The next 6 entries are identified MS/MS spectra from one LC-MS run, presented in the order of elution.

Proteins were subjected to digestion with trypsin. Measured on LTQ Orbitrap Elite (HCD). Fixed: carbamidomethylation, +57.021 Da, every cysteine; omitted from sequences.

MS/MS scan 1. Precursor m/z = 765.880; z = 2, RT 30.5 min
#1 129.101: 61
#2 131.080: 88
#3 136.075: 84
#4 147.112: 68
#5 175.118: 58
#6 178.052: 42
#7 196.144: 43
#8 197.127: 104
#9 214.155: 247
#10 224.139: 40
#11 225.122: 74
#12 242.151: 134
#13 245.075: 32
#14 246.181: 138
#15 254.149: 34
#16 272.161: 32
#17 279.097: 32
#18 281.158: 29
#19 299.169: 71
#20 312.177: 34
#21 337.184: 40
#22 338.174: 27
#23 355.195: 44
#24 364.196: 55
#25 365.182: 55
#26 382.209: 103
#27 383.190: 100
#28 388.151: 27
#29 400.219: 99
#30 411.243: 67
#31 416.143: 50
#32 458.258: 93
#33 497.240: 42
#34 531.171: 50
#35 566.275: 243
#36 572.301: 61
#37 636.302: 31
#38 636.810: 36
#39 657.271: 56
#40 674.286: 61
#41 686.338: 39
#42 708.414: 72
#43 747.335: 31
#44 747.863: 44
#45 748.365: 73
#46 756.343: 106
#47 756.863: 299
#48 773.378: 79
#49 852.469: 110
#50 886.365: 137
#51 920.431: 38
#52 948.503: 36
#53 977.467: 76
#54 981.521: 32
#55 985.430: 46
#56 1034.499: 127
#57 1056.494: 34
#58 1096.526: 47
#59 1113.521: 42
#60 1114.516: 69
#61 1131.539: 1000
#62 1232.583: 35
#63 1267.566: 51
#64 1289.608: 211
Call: QLGTPGGFSNNPDVK - very strong
Residues whose order the peaks leave open: Q1-L2, P12-D13
Fragment matches:
#1 129.101: 61 [y1-H2O+]
#2 131.080: 88 [none]
#3 136.075: 84 [none]
#4 147.112: 68 [y1+]
#5 175.118: 58 [none]
#6 178.052: 42 [none]
#7 196.144: 43 [none]
#8 197.127: 104 [none]
#9 214.155: 247 [a2+]
#10 224.139: 40 [b2-H2O+]
#11 225.122: 74 [b2-NH3+]
#12 242.151: 134 [b2+]
#13 245.075: 32 [none]
#14 246.181: 138 [y2+]
#15 254.149: 34 [LGT-H2O internal]
#16 272.161: 32 [LGT internal]
#17 279.097: 32 [none]
#18 281.158: 29 [b3-H2O+]
#19 299.169: 71 [b3+]
#20 312.177: 34 [none]
#21 337.184: 40 [none]
#22 338.174: 27 [none]
#23 355.195: 44 [none]
#24 364.196: 55 [none]
#25 365.182: 55 [none]
#26 382.209: 103 [b4-H2O+]
#27 383.190: 100 [b4-NH3+]
#28 388.151: 27 [none]
#29 400.219: 99 [b4+]
#30 411.243: 67 [none]
#31 416.143: 50 [none]
#32 458.258: 93 [y4+]
#33 497.240: 42 [none]
#34 531.171: 50 [none]
#35 566.275: 243 [y11++]
#36 572.301: 61 [y5+]
#37 636.302: 31 [y13-H2O++]
#38 636.810: 36 [none]
#39 657.271: 56 [none]
#40 674.286: 61 [none]
#41 686.338: 39 [y6+]
#42 708.414: 72 [none]
#43 747.335: 31 [none]
#44 747.863: 44 [none]
#45 748.365: 73 [none]
#46 756.343: 106 [y7-NH3+]
#47 756.863: 299 [precursor-H2O++]
#48 773.378: 79 [y7+]
#49 852.469: 110 [none]
#50 886.365: 137 [none]
#51 920.431: 38 [y8+]
#52 948.503: 36 [none]
#53 977.467: 76 [y9+]
#54 981.521: 32 [none]
#55 985.430: 46 [none]
#56 1034.499: 127 [y10+]
#57 1056.494: 34 [none]
#58 1096.526: 47 [none]
#59 1113.521: 42 [y11-H2O+]
#60 1114.516: 69 [y11-NH3+]
#61 1131.539: 1000 [y11+]
#62 1232.583: 35 [y12+]
#63 1267.566: 51 [b13-H2O+]
#64 1289.608: 211 [y13+]

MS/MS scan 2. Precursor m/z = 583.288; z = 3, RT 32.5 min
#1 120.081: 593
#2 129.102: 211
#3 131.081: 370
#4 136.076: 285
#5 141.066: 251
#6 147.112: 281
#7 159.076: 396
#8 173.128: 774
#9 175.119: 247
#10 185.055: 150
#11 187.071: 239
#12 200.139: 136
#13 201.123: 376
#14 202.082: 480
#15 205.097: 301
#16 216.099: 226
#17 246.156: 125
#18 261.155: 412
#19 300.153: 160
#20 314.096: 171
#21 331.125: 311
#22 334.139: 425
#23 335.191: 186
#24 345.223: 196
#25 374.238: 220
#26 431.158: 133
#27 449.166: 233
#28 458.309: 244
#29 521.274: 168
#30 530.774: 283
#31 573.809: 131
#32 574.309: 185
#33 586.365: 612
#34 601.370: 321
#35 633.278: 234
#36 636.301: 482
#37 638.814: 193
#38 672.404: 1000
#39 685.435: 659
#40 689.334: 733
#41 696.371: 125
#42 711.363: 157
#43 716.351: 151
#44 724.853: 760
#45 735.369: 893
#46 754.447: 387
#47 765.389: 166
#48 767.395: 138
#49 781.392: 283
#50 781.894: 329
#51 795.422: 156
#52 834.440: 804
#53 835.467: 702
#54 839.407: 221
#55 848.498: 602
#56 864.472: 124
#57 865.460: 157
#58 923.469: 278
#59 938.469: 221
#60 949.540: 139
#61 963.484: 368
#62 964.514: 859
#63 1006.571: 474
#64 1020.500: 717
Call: ADLATSEHQFDVVSTK - very strong
Residues whose order the peaks leave open: A1-D2, S6-E7, F10-V13, S14-T15
Fragment matches:
#1 120.081: 593 [imm(F)]
#2 129.102: 211 [y1-H2O+]
#3 131.081: 370 [none]
#4 136.076: 285 [none]
#5 141.066: 251 [none]
#6 147.112: 281 [y1+]
#7 159.076: 396 [a2+]
#8 173.128: 774 [none]
#9 175.119: 247 [none]
#10 185.055: 150 [none]
#11 187.071: 239 [b2+]
#12 200.139: 136 [none]
#13 201.123: 376 [none]
#14 202.082: 480 [none]
#15 205.097: 301 [none]
#16 216.099: 226 [none]
#17 246.156: 125 [none]
#18 261.155: 412 [none]
#19 300.153: 160 [b3+]
#20 314.096: 171 [none]
#21 331.125: 311 [none]
#22 334.139: 425 [none]
#23 335.191: 186 [y3+]
#24 345.223: 196 [none]
#25 374.238: 220 [none]
#26 431.158: 133 [none]
#27 449.166: 233 [none]
#28 458.309: 244 [none]
#29 521.274: 168 [none]
#30 530.774: 283 [y9++]
#31 573.809: 131 [none]
#32 574.309: 185 [none]
#33 586.365: 612 [none]
#34 601.370: 321 [none]
#35 633.278: 234 [none]
#36 636.301: 482 [none]
#37 638.814: 193 [y11++]
#38 672.404: 1000 [none]
#39 685.435: 659 [none]
#40 689.334: 733 [y12++]
#41 696.371: 125 [none]
#42 711.363: 157 [none]
#43 716.351: 151 [none]
#44 724.853: 760 [y13++]
#45 735.369: 893 [none]
#46 754.447: 387 [none]
#47 765.389: 166 [none]
#48 767.395: 138 [none]
#49 781.392: 283 [y14++]
#50 781.894: 329 [y14++ isotope]
#51 795.422: 156 [y7+]
#52 834.440: 804 [none]
#53 835.467: 702 [none]
#54 839.407: 221 [none]
#55 848.498: 602 [none]
#56 864.472: 124 [none]
#57 865.460: 157 [none]
#58 923.469: 278 [y8+]
#59 938.469: 221 [none]
#60 949.540: 139 [none]
#61 963.484: 368 [none]
#62 964.514: 859 [none]
#63 1006.571: 474 [none]
#64 1020.500: 717 [none]

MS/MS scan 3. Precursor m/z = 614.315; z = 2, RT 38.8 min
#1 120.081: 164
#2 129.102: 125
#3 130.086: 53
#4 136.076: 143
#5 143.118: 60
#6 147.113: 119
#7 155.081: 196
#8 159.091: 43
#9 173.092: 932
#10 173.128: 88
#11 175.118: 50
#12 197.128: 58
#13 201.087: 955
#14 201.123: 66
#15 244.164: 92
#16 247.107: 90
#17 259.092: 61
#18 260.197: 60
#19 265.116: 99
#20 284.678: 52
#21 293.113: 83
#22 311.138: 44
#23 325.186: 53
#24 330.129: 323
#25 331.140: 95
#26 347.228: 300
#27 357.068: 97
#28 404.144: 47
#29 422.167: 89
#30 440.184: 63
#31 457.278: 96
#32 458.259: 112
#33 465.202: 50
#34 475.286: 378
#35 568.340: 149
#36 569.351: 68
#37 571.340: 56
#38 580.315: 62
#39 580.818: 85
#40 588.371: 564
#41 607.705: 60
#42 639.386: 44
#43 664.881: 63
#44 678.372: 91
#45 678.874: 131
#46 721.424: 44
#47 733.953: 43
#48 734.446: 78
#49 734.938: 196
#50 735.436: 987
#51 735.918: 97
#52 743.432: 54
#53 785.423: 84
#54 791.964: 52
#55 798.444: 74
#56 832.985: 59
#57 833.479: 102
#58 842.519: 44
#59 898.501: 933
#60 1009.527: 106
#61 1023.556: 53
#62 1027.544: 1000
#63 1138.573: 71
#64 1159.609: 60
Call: AEEYFIQSLK - very strong
Residues whose order the peaks leave open: A1-E2
Fragment matches:
#1 120.081: 164 [imm(F)]
#2 129.102: 125 [y1-H2O+]
#3 130.086: 53 [y1-NH3+]
#4 136.076: 143 [imm(Y)]
#5 143.118: 60 [none]
#6 147.113: 119 [y1+]
#7 155.081: 196 [none]
#8 159.091: 43 [none]
#9 173.092: 932 [a2+]
#10 173.128: 88 [SL-CO internal]
#11 175.118: 50 [none]
#12 197.128: 58 [none]
#13 201.087: 955 [b2+]
#14 201.123: 66 [SL internal]
#15 244.164: 92 [none]
#16 247.107: 90 [none]
#17 259.092: 61 [EE internal]
#18 260.197: 60 [y2+]
#19 265.116: 99 [EY-CO internal]
#20 284.678: 52 [none]
#21 293.113: 83 [EY internal]
#22 311.138: 44 [YF internal]
#23 325.186: 53 [none]
#24 330.129: 323 [b3+]
#25 331.140: 95 [none]
#26 347.228: 300 [y3+]
#27 357.068: 97 [none]
#28 404.144: 47 [none]
#29 422.167: 89 [none]
#30 440.184: 63 [EYF internal]
#31 457.278: 96 [y4-H2O+]
#32 458.259: 112 [y4-NH3+]
#33 465.202: 50 [none]
#34 475.286: 378 [y4+]
#35 568.340: 149 [none]
#36 569.351: 68 [none]
#37 571.340: 56 [y5-NH3+]
#38 580.315: 62 [none]
#39 580.818: 85 [none]
#40 588.371: 564 [y5+]
#41 607.705: 60 [none]
#42 639.386: 44 [none]
#43 664.881: 63 [none]
#44 678.372: 91 [none]
#45 678.874: 131 [none]
#46 721.424: 44 [none]
#47 733.953: 43 [none]
#48 734.446: 78 [none]
#49 734.938: 196 [none]
#50 735.436: 987 [y6+]
#51 735.918: 97 [none]
#52 743.432: 54 [none]
#53 785.423: 84 [none]
#54 791.964: 52 [none]
#55 798.444: 74 [none]
#56 832.985: 59 [none]
#57 833.479: 102 [none]
#58 842.519: 44 [none]
#59 898.501: 933 [y7+]
#60 1009.527: 106 [y8-H2O+]
#61 1023.556: 53 [none]
#62 1027.544: 1000 [y8+]
#63 1138.573: 71 [y9-H2O+]
#64 1159.609: 60 [none]

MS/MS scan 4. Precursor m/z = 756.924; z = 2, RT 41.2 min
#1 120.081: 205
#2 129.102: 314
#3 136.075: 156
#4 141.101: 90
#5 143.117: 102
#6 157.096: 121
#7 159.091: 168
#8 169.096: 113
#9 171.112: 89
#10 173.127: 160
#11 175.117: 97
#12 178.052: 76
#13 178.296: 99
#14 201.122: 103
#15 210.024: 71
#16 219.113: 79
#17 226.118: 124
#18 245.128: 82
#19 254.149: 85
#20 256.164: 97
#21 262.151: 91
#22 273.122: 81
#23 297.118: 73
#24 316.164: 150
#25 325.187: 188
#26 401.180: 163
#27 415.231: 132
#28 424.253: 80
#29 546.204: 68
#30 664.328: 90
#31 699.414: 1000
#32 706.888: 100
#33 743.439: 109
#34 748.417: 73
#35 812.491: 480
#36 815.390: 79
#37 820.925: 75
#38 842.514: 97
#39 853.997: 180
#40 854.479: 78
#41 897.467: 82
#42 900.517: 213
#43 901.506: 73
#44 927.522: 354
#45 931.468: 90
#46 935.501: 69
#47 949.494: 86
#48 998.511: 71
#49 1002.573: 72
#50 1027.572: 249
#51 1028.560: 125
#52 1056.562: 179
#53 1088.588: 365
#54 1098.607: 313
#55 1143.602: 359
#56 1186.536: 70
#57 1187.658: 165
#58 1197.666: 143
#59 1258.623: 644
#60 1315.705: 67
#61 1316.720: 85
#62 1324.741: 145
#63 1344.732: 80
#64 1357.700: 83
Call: APFVASQPAEALALK - strong
Residues whose order the peaks leave open: A1-P2, S6-K15
Fragment matches:
#1 120.081: 205 [imm(F)]
#2 129.102: 314 [y1-H2O+]
#3 136.075: 156 [none]
#4 141.101: 90 [a2+]
#5 143.117: 102 [none]
#6 157.096: 121 [none]
#7 159.091: 168 [none]
#8 169.096: 113 [b2+]
#9 171.112: 89 [none]
#10 173.127: 160 [none]
#11 175.117: 97 [none]
#12 178.052: 76 [none]
#13 178.296: 99 [none]
#14 201.122: 103 [none]
#15 210.024: 71 [none]
#16 219.113: 79 [none]
#17 226.118: 124 [none]
#18 245.128: 82 [none]
#19 254.149: 85 [none]
#20 256.164: 97 [ALA internal]
#21 262.151: 91 [none]
#22 273.122: 81 [none]
#23 297.118: 73 [none]
#24 316.164: 150 [b3+]
#25 325.187: 188 [none]
#26 401.180: 163 [none]
#27 415.231: 132 [b4+]
#28 424.253: 80 [none]
#29 546.204: 68 [none]
#30 664.328: 90 [none]
#31 699.414: 1000 [none]
#32 706.888: 100 [none]
#33 743.439: 109 [none]
#34 748.417: 73 [none]
#35 812.491: 480 [none]
#36 815.390: 79 [none]
#37 820.925: 75 [none]
#38 842.514: 97 [none]
#39 853.997: 180 [none]
#40 854.479: 78 [none]
#41 897.467: 82 [none]
#42 900.517: 213 [none]
#43 901.506: 73 [none]
#44 927.522: 354 [none]
#45 931.468: 90 [none]
#46 935.501: 69 [none]
#47 949.494: 86 [none]
#48 998.511: 71 [none]
#49 1002.573: 72 [none]
#50 1027.572: 249 [y10+]
#51 1028.560: 125 [none]
#52 1056.562: 179 [none]
#53 1088.588: 365 [none]
#54 1098.607: 313 [y11+]
#55 1143.602: 359 [none]
#56 1186.536: 70 [none]
#57 1187.658: 165 [none]
#58 1197.666: 143 [y12+]
#59 1258.623: 644 [none]
#60 1315.705: 67 [none]
#61 1316.720: 85 [none]
#62 1324.741: 145 [none]
#63 1344.732: 80 [y13+]
#64 1357.700: 83 [none]

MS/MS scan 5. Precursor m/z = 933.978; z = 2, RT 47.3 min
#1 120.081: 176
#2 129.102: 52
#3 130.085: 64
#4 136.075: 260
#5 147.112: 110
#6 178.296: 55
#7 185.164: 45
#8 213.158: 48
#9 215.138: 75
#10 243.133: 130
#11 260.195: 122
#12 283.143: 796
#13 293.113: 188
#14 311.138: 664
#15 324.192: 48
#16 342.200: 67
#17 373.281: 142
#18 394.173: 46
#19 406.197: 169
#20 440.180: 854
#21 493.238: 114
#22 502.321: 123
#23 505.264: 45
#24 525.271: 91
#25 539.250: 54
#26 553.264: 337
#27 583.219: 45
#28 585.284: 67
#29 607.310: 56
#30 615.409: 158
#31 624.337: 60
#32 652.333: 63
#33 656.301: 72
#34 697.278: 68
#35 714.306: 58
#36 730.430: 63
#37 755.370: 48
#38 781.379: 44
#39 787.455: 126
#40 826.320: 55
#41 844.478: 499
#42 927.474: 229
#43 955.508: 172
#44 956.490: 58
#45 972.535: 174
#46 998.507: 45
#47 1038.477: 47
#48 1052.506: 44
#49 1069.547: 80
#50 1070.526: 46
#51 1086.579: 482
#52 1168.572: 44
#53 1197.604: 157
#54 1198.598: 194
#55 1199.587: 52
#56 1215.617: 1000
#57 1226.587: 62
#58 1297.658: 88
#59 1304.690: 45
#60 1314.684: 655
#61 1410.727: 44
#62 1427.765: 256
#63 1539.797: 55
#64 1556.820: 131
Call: FYELVENQGGDLELLK - very strong
Residues whose order the peaks leave open: F1-Y2
Fragment matches:
#1 120.081: 176 [imm(F)]
#2 129.102: 52 [y1-H2O+]
#3 130.085: 64 [y1-NH3+]
#4 136.075: 260 [imm(Y)]
#5 147.112: 110 [y1+]
#6 178.296: 55 [none]
#7 185.164: 45 [LV-CO internal]
#8 213.158: 48 [LV internal]
#9 215.138: 75 [EL-CO internal]
#10 243.133: 130 [EL internal]
#11 260.195: 122 [y2+]
#12 283.143: 796 [a2+]
#13 293.113: 188 [YE internal]
#14 311.138: 664 [b2+]
#15 324.192: 48 [ELV-H2O internal]
#16 342.200: 67 [ELV internal]
#17 373.281: 142 [y3+]
#18 394.173: 46 [none]
#19 406.197: 169 [YEL internal]
#20 440.180: 854 [b3+]
#21 493.238: 114 [none]
#22 502.321: 123 [y4+]
#23 505.264: 45 [YELV internal]
#24 525.271: 91 [a4+]
#25 539.250: 54 [none]
#26 553.264: 337 [b4+]
#27 583.219: 45 [none]
#28 585.284: 67 [none]
#29 607.310: 56 [none]
#30 615.409: 158 [y5+]
#31 624.337: 60 [a5+]
#32 652.333: 63 [b5+]
#33 656.301: 72 [none]
#34 697.278: 68 [none]
#35 714.306: 58 [none]
#36 730.430: 63 [y6+]
#37 755.370: 48 [none]
#38 781.379: 44 [b6+]
#39 787.455: 126 [y7+]
#40 826.320: 55 [none]
#41 844.478: 499 [y8+]
#42 927.474: 229 [none]
#43 955.508: 172 [y9-NH3+]
#44 956.490: 58 [none]
#45 972.535: 174 [y9+]
#46 998.507: 45 [none]
#47 1038.477: 47 [none]
#48 1052.506: 44 [none]
#49 1069.547: 80 [y10-NH3+]
#50 1070.526: 46 [none]
#51 1086.579: 482 [y10+]
#52 1168.572: 44 [none]
#53 1197.604: 157 [y11-H2O+]
#54 1198.598: 194 [y11-NH3+]
#55 1199.587: 52 [none]
#56 1215.617: 1000 [y11+]
#57 1226.587: 62 [none]
#58 1297.658: 88 [y12-NH3+]
#59 1304.690: 45 [none]
#60 1314.684: 655 [y12+]
#61 1410.727: 44 [y13-NH3+]
#62 1427.765: 256 [y13+]
#63 1539.797: 55 [y14-NH3+]
#64 1556.820: 131 [y14+]

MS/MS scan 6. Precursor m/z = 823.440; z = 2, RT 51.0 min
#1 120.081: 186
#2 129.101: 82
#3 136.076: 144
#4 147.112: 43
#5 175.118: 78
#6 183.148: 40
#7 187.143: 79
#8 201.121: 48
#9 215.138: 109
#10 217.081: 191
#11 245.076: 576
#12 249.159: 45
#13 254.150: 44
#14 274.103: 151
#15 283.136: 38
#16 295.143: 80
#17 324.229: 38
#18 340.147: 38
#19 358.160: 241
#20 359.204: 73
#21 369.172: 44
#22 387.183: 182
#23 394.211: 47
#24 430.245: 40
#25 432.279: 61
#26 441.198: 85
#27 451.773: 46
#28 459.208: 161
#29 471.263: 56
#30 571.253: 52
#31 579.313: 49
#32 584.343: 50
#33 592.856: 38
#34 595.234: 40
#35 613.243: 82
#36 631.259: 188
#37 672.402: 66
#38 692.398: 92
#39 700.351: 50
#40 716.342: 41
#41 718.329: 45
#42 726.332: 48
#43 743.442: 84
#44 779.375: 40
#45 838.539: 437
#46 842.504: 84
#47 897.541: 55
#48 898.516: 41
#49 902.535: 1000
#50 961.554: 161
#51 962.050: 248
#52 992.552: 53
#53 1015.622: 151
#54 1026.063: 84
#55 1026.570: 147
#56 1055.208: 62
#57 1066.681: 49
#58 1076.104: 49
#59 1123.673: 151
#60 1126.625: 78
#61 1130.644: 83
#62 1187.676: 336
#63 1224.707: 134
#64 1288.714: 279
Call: DELTGDIPIIM[Oxidation]LTAK - very strong
Residues whose order the peaks leave open: D1-E2, P8-I9, L12-A14
Fragment matches:
#1 120.081: 186 [none]
#2 129.101: 82 [y1-H2O+]
#3 136.076: 144 [none]
#4 147.112: 43 [y1+]
#5 175.118: 78 [none]
#6 183.148: 40 [none]
#7 187.143: 79 [LT-CO internal]
#8 201.121: 48 [y2-NH3+]
#9 215.138: 109 [LT internal]
#10 217.081: 191 [a2+]
#11 245.076: 576 [b2+]
#12 249.159: 45 [none]
#13 254.150: 44 [none]
#14 274.103: 151 [TGD internal]
#15 283.136: 38 [none]
#16 295.143: 80 [none]
#17 324.229: 38 [IPI internal]
#18 340.147: 38 [b3-H2O+]
#19 358.160: 241 [b3+]
#20 359.204: 73 [none]
#21 369.172: 44 [none]
#22 387.183: 182 [LTGD internal]
#23 394.211: 47 [none]
#24 430.245: 40 [none]
#25 432.279: 61 [y4+]
#26 441.198: 85 [b4-H2O+]
#27 451.773: 46 [y8++]
#28 459.208: 161 [b4+]
#29 471.263: 56 [PIIM[Oxidation] internal]
#30 571.253: 52 [none]
#31 579.313: 49 [y5+]
#32 584.343: 50 [PIIM[Oxidation]L internal]
#33 592.856: 38 [none]
#34 595.234: 40 [none]
#35 613.243: 82 [b6-H2O+]
#36 631.259: 188 [b6+]
#37 672.402: 66 [none]
#38 692.398: 92 [y6+]
#39 700.351: 50 [none]
#40 716.342: 41 [none]
#41 718.329: 45 [none]
#42 726.332: 48 [b7-H2O+]
#43 743.442: 84 [none]
#44 779.375: 40 [none]
#45 838.539: 437 [y8-CH4SO+]
#46 842.504: 84 [none]
#47 897.541: 55 [none]
#48 898.516: 41 [none]
#49 902.535: 1000 [y8+]
#50 961.554: 161 [none]
#51 962.050: 248 [none]
#52 992.552: 53 [none]
#53 1015.622: 151 [y9+]
#54 1026.063: 84 [none]
#55 1026.570: 147 [none]
#56 1055.208: 62 [none]
#57 1066.681: 49 [none]
#58 1076.104: 49 [none]
#59 1123.673: 151 [y11-CH4SO+]
#60 1126.625: 78 [none]
#61 1130.644: 83 [y10+]
#62 1187.676: 336 [y11+]
#63 1224.707: 134 [none]
#64 1288.714: 279 [y12+]